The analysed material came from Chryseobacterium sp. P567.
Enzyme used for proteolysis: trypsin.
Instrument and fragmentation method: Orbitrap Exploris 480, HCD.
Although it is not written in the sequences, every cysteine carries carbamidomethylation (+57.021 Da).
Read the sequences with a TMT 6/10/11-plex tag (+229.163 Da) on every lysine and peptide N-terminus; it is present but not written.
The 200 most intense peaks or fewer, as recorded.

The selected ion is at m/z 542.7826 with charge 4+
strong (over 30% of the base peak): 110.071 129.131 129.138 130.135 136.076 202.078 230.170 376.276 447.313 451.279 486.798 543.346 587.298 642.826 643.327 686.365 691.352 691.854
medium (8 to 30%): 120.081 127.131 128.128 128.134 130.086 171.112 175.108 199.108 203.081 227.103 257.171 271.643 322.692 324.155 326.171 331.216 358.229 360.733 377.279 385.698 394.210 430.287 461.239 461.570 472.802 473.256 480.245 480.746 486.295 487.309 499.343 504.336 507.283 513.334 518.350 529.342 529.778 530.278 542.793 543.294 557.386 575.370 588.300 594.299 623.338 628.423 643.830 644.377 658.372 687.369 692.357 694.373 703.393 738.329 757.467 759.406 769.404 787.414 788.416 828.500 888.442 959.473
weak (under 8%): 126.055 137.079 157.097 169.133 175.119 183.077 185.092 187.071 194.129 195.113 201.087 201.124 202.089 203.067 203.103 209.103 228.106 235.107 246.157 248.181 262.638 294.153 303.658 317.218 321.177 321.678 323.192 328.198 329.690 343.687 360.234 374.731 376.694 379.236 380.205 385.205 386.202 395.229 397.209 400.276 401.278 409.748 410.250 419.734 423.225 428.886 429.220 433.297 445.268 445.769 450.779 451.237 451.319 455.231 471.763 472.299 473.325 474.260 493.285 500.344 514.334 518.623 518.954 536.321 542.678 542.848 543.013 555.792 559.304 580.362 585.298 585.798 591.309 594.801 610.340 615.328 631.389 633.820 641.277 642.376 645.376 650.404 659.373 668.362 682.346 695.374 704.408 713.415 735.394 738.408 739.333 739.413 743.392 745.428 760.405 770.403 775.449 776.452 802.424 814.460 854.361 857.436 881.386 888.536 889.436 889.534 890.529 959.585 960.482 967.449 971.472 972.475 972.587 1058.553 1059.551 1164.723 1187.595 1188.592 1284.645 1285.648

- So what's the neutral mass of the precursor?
  2167.101 Da = 4 × (m/z − 1.00728).

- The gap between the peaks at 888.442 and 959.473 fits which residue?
  The gap equals 71.031 and corresponds to alanine (A), which has a residue mass of 71.037.

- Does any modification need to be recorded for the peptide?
  No modification to report.

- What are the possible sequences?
  - QDNVTPPEVAEDMHK - 0.99

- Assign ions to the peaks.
  376.276 = y1 | 513.334 = y2 | 257.171 = y2²⁺ | 644.377 = y3 | 322.692 = y3²⁺ | 759.406 = y4 | 380.205 = y4²⁺ | 888.442 = y5 | 959.473 = y6 | 480.245 = y6²⁺ | 1058.553 = y7 | 529.778 = y7²⁺ | 1187.595 = y8 | 594.299 = y8²⁺ | 1284.645 = y9 | 642.826 = y9²⁺ | 428.886 = y9³⁺ | 691.352 = y10²⁺ | 461.239 = y10³⁺ | 358.229 = b1 | 473.256 = b2 | 587.298 = b3 | 686.365 = b4 | 787.414 = b5 | 585.298 = y8-H2O²⁺ | 633.820 = y9-H2O²⁺ | 682.346 = y10-H2O²⁺ | 668.362 = b4-H2O | 769.404 = b5-H2O | 559.304 = a3 | 658.372 = a4 | 171.112 = internal VA | 183.077 = internal AE-H2O | 195.113 = internal PP | 199.108 = internal TP | 201.087 = internal AE | 201.124 = internal VT | 227.103 = internal PE | 324.155 = internal PPE | 326.171 = internal PEV | 395.229 = internal VTPP | 397.209 = internal PEVA | 423.225 = internal PPEV | 641.277 = internal PEVAED | 110.071 = imm. H | 230.170 = cleaved tag | 127.131 = reporter | 128.128 = reporter | 128.134 = reporter | 129.131 = reporter | 129.138 = reporter | 130.135 = reporter | 228.106 = internal PE isotope | 323.192 = y3²⁺ isotope | 377.279 = y1 isotope | 429.220 = y9³⁺ isotope | 461.570 = y10³⁺ isotope | 474.260 = b2 isotope | 480.746 = y6²⁺ isotope | 514.334 = y2 isotope | 530.278 = y7²⁺ isotope | 585.798 = y8-H2O²⁺ isotope | 588.300 = b3 isotope | 594.801 = y8²⁺ isotope | 643.327 = y9²⁺ isotope | 643.830 = y9²⁺ 2nd isotope | 645.376 = y3 isotope | 659.373 = a4 isotope | 687.369 = b4 isotope | 691.854 = y10²⁺ isotope | 692.357 = y10²⁺ 2nd isotope | 760.405 = y4 isotope | 770.403 = b5-H2O isotope | 788.416 = b5 isotope | 960.482 = y6 isotope | 1059.551 = y7 isotope | 1188.592 = y8 isotope | 1285.648 = y9 isotope